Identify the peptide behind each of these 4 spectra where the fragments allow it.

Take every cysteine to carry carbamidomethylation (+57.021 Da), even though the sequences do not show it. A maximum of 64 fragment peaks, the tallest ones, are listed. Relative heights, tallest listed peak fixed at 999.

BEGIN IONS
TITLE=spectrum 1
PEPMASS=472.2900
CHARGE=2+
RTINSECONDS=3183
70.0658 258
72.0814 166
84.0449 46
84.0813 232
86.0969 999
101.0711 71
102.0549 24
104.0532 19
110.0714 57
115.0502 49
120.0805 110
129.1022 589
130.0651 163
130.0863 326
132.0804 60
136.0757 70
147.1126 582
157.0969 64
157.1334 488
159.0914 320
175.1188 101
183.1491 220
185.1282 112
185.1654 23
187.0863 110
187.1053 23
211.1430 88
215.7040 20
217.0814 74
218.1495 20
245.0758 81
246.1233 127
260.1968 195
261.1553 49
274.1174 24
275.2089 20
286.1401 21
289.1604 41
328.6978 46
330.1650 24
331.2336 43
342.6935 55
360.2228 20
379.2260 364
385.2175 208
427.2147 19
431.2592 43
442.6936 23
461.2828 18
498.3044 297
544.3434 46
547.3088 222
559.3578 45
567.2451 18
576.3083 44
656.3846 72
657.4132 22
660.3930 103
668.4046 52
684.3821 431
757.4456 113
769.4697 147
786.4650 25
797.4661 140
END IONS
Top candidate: RLDIWLK, 80%
Precursor neutral mass: 942.565 Da
Fragment assignments: 84.0813 -> imm K-17; 86.0969 -> imm L/I; 129.1022 -> y1-18; 130.0863 -> y1-17; 147.1126 -> y1; 159.0914 -> imm W; 260.1968 -> y2; 342.6935 -> b5^2+; 385.2175 -> b3; 498.3044 -> b4; 559.3578 -> y4; 656.3846 -> a5; 684.3821 -> b5; 769.4697 -> a6; 797.4661 -> b6

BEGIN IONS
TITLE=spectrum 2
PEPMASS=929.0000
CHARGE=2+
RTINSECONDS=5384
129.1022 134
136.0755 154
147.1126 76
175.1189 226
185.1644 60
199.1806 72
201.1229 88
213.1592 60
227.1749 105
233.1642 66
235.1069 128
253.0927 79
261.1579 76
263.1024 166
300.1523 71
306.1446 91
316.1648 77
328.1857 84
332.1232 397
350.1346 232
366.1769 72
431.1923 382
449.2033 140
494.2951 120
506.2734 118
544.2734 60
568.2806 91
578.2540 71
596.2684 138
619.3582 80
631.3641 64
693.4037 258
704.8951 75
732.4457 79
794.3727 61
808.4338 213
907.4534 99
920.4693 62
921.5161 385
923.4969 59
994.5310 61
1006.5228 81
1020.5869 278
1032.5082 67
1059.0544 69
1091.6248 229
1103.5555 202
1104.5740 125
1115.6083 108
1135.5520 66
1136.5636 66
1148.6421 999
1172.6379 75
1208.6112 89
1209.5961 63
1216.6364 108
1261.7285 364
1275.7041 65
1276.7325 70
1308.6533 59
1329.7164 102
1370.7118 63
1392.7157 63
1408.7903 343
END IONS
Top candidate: DFSVFLGAVIDATAFKR, 99%
Mods: none; Error: +1.2 ppm; Explained intensity: 62%; Precursor neutral mass: 1855.985 Da
Fragment assignments: 175.1189 -> y1; 185.1644 -> int(VI-28); 213.1592 -> int(VI); 233.1642 -> int(FL-28); 235.1069 -> a2; 261.1579 -> int(FL); 263.1024 -> b2; 328.1857 -> int(VID); 332.1232 -> b3-18; 350.1346 -> b3; 431.1923 -> b4-18; 449.2033 -> b4; 568.2806 -> a5; 578.2540 -> b5-18; 596.2684 -> b5; 631.3641 -> y12^2+; 693.4037 -> y6; 704.8951 -> y13^2+; 808.4338 -> y7; 921.5161 -> y8; 1020.5869 -> y9; 1091.6248 -> y10; 1148.6421 -> y11; 1261.7285 -> y12; 1408.7903 -> y13

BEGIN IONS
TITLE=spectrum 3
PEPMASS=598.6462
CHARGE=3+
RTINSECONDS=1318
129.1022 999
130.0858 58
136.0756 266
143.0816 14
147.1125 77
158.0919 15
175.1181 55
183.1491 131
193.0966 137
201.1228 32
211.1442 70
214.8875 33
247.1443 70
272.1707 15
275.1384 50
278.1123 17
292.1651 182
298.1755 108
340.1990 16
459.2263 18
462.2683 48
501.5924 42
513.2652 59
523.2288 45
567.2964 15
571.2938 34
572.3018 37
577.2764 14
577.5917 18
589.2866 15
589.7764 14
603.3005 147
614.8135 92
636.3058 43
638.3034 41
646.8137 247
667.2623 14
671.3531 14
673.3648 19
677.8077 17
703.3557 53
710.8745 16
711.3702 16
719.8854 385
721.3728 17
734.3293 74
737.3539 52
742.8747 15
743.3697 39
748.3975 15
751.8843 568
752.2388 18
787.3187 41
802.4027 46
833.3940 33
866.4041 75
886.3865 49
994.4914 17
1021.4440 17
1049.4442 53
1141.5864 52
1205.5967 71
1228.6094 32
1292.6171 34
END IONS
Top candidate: YKPISPNKETLNSM[Oxidation]R, 99%
Mods: oxidation on M14; Error: +1.4 ppm; Explained intensity: 61%; Precursor neutral mass: 1792.917 Da
Fragment assignments: 136.0756 -> imm Y; 158.0919 -> y1-17; 175.1181 -> y1; 183.1491 -> int(PI-28); 201.1228 -> int(IS); 211.1442 -> int(PI); 275.1384 -> b2-17; 292.1651 -> b2; 298.1755 -> int(PIS); 340.1990 -> int(PNK); 459.2263 -> y4-64; 501.5924 -> y13^3+; 523.2288 -> y4; 571.2938 -> b10-17^2+; 572.3018 -> b5-17; 603.3005 -> y10^2+; 614.8135 -> y11-64^2+; 636.3058 -> y5; 638.3034 -> y11-17^2+; 646.8137 -> y11^2+; 671.3531 -> y12-64^2+; 673.3648 -> y6-64; 703.3557 -> y12^2+; 719.8854 -> y13-64^2+; 737.3539 -> y6; 742.8747 -> y13-18^2+; 743.3697 -> y13-17^2+; 751.8843 -> y13^2+; 802.4027 -> y7-64; 866.4041 -> y7; 994.4914 -> y8; 1141.5864 -> b10-17; 1205.5967 -> y10; 1292.6171 -> y11

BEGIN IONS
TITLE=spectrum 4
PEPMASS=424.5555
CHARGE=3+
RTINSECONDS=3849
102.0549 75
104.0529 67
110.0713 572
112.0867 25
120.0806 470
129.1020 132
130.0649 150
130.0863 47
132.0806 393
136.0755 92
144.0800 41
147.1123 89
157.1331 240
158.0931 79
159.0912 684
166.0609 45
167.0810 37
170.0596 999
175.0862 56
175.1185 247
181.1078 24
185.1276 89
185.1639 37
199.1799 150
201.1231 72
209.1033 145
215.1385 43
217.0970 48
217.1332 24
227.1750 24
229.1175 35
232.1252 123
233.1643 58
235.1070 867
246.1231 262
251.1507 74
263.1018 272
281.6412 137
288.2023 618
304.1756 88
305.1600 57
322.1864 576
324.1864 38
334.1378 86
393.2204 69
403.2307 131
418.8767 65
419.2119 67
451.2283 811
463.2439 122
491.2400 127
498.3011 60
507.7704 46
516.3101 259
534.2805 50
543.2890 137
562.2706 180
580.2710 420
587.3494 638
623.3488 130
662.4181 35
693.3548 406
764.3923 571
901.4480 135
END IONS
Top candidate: WAIHALEEFR, 99%
Mods: none; Error: -0.9 ppm; Explained intensity: 48%; Precursor neutral mass: 1270.645 Da
Fragment assignments: 102.0549 -> imm E; 110.0713 -> imm H; 112.0867 -> imm R-17; 120.0806 -> imm F; 157.1331 -> int(AI-28); 158.0931 -> y1-17; 159.0912 -> imm W; 175.1185 -> y1; 181.1078 -> int(HA-28); 185.1276 -> int(AI); 209.1033 -> int(HA); 251.1507 -> int(IH); 304.1756 -> y2-18; 305.1600 -> y2-17; 322.1864 -> y2; 393.2204 -> int(AIHA); 418.8767 -> parent-17^3+; 419.2119 -> parent-17^3+ 13C; 451.2283 -> y3; 507.7704 -> y8^2+; 534.2805 -> y9-18^2+; 543.2890 -> y9^2+; 580.2710 -> y4; 693.3548 -> y5; 764.3923 -> y6; 901.4480 -> y7

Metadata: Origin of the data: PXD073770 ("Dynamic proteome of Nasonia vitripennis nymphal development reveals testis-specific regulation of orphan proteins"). The sample derives from Nasonia vitripennis. The protease used was trypsin. The mass spectrometer was Q Exactive HF.